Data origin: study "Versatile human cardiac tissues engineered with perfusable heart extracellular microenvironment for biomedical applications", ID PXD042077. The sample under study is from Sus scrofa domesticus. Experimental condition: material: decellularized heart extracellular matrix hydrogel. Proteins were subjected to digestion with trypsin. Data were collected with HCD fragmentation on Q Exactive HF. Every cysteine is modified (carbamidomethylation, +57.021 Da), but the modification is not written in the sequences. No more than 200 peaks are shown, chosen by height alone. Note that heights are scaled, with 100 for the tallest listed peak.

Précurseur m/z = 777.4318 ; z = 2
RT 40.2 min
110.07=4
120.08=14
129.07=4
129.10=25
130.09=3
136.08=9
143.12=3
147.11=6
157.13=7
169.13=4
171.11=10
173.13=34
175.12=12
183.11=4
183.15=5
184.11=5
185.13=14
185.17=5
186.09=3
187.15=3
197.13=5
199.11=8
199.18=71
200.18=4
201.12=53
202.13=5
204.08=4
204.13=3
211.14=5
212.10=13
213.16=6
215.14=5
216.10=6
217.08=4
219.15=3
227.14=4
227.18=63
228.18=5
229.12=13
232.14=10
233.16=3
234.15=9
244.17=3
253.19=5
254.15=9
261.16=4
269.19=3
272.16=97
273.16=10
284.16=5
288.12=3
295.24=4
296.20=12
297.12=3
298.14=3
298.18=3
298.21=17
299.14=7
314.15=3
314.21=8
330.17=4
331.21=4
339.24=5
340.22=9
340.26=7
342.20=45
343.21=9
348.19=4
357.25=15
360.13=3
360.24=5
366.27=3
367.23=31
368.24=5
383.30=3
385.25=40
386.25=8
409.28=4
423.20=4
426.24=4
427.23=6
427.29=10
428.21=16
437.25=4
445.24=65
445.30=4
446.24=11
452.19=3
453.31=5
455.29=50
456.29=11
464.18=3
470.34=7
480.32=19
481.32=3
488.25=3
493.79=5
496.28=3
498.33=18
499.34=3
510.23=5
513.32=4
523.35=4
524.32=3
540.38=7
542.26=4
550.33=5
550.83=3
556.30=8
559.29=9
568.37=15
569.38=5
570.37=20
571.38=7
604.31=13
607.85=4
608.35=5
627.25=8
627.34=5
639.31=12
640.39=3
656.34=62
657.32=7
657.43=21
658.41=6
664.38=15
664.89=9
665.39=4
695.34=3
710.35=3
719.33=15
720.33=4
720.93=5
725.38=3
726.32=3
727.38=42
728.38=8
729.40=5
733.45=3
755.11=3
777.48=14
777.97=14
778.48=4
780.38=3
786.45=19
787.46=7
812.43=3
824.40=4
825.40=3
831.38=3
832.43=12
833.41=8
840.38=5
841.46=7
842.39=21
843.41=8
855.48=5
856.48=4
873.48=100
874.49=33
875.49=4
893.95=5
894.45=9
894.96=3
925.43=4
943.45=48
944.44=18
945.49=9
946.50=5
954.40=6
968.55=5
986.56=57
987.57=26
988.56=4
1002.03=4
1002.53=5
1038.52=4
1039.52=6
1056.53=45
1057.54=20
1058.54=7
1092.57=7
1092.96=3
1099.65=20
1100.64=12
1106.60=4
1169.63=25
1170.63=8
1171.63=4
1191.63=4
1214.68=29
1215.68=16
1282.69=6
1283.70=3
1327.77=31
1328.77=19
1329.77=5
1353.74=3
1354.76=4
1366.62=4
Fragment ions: y1 = 147.11, y2 = 234.15, y3 = 348.19, y4 = 445.24, y5 = 559.29, y6 = 656.34, y7 = 727.38, y9 = 943.45, y10 = 1056.53, y11 = 1169.63, y13 = 1353.74, b2 = 201.12, b3 = 272.16, b4 = 385.25, b5 = 498.33, y1-H2O = 129.10, y1-NH3 = 130.09, y4-H2O = 427.23, y4-NH3 = 428.21, y5-NH3 = 542.26, y6-NH3 = 639.31, y7-NH3 = 710.35, y10-H2O = 1038.52, b2-H2O = 183.11, b3-H2O = 254.15, b4-H2O = 367.23, b5-H2O = 480.32, a2 = 173.13, a3 = 244.17, a4 = 357.25, a5 = 470.34, int(TDA) = 288.12, int(IAL) = 298.21, int(PNS) = 299.14, int(LLL) = 340.26, int(PNPN) = 423.20, int(PNPNS) = 510.23, b2 iso1 = 202.13, b3 iso1 = 273.16, b4-H2O iso1 = 368.24, b4 iso1 = 386.25, y4 iso1 = 446.24, b5-H2O iso1 = 481.32, y7 iso1 = 728.38, y9 iso1 = 944.44, y10-H2O iso1 = 1039.52, y10 iso1 = 1057.54, y10 iso2 = 1058.54, y11 iso1 = 1170.63, y11 iso2 = 1171.63
Peptide candidates:
1. SIALLLTDAPNPNSK [0.99]
Mods: none
Matched intensity: 38%
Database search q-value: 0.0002
Protein's organism: Sus scrofa
Measured neutral mass: 1552.849 Da
Order not fixed by the main ion series: S1-I2, T7-D8